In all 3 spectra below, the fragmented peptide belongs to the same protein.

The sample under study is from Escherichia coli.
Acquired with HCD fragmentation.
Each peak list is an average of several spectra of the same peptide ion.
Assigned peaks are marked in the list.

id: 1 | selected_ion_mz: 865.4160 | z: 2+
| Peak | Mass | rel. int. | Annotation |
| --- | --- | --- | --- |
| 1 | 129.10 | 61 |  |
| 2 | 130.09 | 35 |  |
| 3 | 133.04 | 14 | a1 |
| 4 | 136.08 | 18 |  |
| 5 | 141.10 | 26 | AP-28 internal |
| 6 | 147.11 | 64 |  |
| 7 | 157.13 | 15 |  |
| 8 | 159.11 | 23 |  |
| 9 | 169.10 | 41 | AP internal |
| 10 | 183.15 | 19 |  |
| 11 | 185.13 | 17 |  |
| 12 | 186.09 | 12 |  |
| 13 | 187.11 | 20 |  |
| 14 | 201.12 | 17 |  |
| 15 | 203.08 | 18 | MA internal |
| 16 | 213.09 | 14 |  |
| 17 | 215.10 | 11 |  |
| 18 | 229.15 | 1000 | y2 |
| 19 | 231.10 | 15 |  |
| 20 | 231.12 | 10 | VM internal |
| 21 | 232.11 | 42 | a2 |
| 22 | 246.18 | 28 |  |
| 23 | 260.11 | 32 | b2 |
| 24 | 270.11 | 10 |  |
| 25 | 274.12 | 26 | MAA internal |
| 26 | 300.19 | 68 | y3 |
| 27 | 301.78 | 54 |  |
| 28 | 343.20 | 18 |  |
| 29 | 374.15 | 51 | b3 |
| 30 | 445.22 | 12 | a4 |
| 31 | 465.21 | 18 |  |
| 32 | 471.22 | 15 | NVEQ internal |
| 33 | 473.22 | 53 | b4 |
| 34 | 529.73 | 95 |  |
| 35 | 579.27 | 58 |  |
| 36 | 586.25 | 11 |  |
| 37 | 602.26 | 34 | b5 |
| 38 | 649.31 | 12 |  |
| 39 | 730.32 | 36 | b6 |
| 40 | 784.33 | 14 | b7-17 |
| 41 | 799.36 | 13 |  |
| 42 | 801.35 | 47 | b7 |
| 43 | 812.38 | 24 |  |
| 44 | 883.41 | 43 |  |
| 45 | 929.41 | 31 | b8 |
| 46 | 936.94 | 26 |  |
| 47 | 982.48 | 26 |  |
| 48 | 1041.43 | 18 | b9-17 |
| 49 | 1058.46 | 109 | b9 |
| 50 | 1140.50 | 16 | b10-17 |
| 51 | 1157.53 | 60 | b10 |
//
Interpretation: C[+57.0215]VNVEQAQEVMAAAPL
Estimated confidence: near certain
Competing matches: none

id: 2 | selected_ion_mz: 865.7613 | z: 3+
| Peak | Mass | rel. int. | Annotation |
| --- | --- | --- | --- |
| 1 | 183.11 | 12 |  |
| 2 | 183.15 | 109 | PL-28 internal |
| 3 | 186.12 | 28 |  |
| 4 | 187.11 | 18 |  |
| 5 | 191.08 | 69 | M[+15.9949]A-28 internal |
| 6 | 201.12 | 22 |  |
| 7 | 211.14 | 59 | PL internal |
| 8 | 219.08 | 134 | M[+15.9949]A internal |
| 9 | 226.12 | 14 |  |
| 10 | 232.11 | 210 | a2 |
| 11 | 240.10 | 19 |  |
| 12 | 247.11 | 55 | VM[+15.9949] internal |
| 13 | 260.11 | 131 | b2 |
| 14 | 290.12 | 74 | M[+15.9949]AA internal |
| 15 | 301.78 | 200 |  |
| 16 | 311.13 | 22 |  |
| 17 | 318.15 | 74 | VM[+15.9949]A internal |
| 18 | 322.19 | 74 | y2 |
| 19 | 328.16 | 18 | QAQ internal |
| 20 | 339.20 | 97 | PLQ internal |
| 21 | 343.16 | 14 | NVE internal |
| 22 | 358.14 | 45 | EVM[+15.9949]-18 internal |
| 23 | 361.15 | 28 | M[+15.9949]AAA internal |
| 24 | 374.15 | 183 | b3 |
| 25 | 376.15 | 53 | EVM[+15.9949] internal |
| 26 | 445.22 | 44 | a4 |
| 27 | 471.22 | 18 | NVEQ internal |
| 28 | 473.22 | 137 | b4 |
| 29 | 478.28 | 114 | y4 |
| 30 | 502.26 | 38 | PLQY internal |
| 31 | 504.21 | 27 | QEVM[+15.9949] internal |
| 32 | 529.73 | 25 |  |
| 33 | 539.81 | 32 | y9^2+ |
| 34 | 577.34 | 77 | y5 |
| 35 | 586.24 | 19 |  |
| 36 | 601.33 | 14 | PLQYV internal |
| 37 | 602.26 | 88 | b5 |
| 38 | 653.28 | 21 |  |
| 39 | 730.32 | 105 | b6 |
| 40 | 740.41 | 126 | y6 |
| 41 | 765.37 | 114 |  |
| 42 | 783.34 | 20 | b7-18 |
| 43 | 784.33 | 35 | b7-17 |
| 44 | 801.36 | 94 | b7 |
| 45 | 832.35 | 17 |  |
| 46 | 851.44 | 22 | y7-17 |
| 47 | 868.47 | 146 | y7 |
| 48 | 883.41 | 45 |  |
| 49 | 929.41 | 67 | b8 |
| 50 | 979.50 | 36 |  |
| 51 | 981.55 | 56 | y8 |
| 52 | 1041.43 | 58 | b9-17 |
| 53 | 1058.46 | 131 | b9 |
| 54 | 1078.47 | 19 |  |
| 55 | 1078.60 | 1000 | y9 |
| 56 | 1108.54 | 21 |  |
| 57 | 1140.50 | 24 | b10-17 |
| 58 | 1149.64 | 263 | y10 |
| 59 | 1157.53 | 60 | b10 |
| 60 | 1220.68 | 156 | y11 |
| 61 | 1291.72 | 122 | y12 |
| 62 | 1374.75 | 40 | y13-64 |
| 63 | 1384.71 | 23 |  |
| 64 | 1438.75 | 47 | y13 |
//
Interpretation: C[+57.0215]VNVEQAQEVM[+15.9949]AAAPLQYVGVFR
Estimated confidence: near certain
Competing matches: none

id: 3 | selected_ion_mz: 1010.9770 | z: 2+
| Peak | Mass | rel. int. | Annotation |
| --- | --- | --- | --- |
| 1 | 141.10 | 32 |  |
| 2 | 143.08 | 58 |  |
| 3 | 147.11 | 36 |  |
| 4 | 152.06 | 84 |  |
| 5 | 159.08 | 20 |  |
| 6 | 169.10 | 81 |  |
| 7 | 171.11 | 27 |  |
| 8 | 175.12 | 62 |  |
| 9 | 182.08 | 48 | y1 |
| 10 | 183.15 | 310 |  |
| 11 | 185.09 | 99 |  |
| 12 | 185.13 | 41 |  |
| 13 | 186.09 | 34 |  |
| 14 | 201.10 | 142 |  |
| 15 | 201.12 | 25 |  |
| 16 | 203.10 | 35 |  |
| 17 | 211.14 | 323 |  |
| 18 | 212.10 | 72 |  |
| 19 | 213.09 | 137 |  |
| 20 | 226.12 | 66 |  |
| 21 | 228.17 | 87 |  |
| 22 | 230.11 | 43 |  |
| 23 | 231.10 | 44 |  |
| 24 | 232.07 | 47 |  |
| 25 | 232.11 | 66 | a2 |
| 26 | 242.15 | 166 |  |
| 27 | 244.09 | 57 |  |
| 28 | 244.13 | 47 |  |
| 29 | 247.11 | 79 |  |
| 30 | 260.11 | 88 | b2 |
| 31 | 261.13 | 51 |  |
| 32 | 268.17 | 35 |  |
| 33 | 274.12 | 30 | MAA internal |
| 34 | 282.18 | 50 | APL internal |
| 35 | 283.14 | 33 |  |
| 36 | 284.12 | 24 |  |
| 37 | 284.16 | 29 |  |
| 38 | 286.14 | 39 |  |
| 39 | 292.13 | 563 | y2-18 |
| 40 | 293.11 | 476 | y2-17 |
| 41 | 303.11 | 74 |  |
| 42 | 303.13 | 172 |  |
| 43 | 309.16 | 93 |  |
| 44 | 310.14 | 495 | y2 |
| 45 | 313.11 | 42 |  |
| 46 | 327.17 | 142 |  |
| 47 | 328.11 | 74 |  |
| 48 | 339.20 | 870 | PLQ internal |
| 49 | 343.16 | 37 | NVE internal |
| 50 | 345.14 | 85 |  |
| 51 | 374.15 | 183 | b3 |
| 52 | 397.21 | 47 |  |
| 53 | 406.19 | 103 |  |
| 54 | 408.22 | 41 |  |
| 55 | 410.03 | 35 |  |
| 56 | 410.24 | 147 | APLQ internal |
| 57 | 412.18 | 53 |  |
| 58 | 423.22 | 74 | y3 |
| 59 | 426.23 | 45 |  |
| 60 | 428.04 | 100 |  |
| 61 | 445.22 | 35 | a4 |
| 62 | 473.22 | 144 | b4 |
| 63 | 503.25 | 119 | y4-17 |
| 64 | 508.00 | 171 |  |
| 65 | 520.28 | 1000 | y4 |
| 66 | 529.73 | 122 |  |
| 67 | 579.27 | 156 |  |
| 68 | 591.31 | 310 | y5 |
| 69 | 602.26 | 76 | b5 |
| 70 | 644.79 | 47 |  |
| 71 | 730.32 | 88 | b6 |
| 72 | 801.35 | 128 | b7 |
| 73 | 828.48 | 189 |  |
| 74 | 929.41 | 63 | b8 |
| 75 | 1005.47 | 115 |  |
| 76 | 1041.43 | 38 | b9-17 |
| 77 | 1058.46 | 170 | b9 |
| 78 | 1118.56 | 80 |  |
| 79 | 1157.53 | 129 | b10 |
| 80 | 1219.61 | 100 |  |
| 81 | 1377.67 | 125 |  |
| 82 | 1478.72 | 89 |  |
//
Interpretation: C[+57.0215]VNVEQAQEVMAAAPLQY
Estimated confidence: near certain
Competing matches: none

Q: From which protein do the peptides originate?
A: Tryptophan biosynthesis protein TrpCF (trpC, P00909).

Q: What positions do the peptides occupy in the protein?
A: CVNVEQAQEVMAAAPL (291-306), CVNVEQAQEVMAAAPLQY (291-308), CVNVEQAQEVMAAAPLQYVGVFR (291-313).

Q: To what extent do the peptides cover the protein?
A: Coverage 5% (23/453 residues).